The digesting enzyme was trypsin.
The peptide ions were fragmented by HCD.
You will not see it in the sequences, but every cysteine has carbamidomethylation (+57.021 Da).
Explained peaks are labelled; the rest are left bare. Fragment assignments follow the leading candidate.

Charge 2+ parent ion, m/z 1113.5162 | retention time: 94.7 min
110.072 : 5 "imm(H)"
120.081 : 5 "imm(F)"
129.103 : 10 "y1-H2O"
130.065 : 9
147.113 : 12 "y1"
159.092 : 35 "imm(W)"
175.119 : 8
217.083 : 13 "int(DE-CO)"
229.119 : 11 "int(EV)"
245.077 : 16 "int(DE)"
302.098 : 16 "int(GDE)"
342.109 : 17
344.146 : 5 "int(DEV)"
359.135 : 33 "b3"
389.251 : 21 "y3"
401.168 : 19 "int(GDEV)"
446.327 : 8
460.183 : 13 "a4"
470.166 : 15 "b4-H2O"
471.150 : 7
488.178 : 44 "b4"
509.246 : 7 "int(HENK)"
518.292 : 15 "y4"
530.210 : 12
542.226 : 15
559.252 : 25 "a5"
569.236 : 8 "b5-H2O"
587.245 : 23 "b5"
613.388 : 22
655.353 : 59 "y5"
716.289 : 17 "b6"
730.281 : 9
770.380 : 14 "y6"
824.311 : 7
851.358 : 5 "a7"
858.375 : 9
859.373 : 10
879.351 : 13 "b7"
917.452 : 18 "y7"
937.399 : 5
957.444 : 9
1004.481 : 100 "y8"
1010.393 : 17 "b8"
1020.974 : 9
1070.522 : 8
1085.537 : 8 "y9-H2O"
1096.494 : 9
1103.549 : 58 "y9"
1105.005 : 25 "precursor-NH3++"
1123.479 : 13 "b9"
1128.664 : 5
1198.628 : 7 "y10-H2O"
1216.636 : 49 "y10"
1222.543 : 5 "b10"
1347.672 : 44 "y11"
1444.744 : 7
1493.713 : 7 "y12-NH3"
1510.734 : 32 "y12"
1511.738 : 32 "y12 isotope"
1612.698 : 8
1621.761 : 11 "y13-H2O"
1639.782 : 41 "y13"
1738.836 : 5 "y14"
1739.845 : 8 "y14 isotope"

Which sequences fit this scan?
{"WGDEVEYMLVSFDHENKK": "high"}